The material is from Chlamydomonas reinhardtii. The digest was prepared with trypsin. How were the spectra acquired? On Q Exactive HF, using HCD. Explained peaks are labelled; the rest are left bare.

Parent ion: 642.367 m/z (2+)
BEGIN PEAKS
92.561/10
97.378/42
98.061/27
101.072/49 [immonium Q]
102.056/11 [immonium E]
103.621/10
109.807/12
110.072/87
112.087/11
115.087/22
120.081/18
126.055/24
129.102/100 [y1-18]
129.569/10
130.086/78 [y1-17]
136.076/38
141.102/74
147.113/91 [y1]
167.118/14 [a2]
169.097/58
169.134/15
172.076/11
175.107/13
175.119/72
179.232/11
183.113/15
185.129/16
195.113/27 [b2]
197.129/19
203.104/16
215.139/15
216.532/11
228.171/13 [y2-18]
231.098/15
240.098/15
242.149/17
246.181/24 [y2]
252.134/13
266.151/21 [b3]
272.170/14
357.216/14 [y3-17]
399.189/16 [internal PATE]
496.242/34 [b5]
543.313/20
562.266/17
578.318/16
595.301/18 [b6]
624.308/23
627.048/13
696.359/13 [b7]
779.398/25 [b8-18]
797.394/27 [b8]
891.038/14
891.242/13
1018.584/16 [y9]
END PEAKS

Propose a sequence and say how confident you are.
PPATEVTTLQVK 99%

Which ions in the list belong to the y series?
y1, y2 and y9.

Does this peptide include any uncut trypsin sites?
None.

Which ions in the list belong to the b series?
b2, b3, b5, b6, b7 and b8.

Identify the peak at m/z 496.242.
That's b5 at m/z 496.242, in other words the first 5 residues (PPATE), charge 1+.